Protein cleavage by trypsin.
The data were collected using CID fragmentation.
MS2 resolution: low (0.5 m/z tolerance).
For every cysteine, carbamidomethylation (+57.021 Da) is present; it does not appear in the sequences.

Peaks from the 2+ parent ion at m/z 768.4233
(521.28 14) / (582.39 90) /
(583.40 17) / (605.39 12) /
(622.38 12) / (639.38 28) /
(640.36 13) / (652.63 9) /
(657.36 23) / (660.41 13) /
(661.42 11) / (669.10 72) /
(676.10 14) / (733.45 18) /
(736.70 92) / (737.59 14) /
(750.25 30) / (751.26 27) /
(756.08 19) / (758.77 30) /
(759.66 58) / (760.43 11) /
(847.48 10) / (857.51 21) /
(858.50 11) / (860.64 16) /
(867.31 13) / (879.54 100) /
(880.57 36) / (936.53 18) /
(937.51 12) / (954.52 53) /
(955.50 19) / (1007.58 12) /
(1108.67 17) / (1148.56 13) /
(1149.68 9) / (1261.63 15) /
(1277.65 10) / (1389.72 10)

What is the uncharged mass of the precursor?
1534.832 Da. Working: subtract the proton mass 1.00728 from the m/z, then multiply by 2.

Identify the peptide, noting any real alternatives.
1. GQLETQPLSPPLQK: 99%

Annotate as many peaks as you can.
y5 582.39
y8 879.54
y9 1007.58
y10 1108.67
y12^2 676.10
b6 657.36
b9 954.52
b11 1148.56
b12 1261.63
b13 1389.72
b6-18 639.38
b9-18 936.53
p-18^2 759.66
y5 isotope 583.40
y8 isotope 880.57
b9 isotope 955.50
b11 isotope 1149.68

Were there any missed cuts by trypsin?
No, none.

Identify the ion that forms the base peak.
m/z 879.54 represents y8, namely the last 8 residues (PLSPPLQK), charge 1+.

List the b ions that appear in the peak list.
b6, b9, b11, b12 and b13.

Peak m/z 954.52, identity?
The identity of the m/z 954.52 peak is b9: the first 9 residues (GQLETQPLS), charge 1+.